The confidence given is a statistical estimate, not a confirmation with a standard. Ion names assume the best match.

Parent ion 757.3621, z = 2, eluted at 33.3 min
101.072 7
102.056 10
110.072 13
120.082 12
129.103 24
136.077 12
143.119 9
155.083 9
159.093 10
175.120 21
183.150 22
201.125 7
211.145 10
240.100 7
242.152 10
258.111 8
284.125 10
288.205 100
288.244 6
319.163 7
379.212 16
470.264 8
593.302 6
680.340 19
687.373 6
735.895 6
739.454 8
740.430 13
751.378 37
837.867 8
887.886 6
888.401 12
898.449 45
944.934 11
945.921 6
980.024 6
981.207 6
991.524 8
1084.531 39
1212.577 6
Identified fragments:
898.449 y8
1084.531 y9
751.378 y7
175.120 y1
680.340 y6
379.212 y3
120.082 imm. F
159.093 imm. W
284.125 b3-H2O
102.056 imm. E
155.083 b2-H2O
101.072 imm. Q
593.302 y5
1212.577 y10
Interpretation: ATEQWFASVDGFR
Probability correct: 99%
Modified residues: none; Elemental formula: C69H96N18O21; Calculated mass: 1512.6997 Da; Share of listed intensity explained: 42%; Cleavages seen: 8 of 12; Source protein: Isoleucine--tRNA ligase (ileS, A0A8S0W560); Species: Acididesulfobacillus acetoxydans; Measured neutral mass: 1512.710 Da

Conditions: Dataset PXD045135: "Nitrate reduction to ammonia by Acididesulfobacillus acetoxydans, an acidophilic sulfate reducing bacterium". Sample source (organism): Acididesulfobacillus acetoxydans. The sample: strain: DSM 29876; material: cells; medium: anoxic basal medium with glycerol and yeast extract; time: mid-exponential phase; treatment: nitrate as electron acceptor (20 mM nitrate). Protein cleavage by trypsin. Fragmentation was carried out by HCD, with Orbitrap Exploris 480 as the instrument.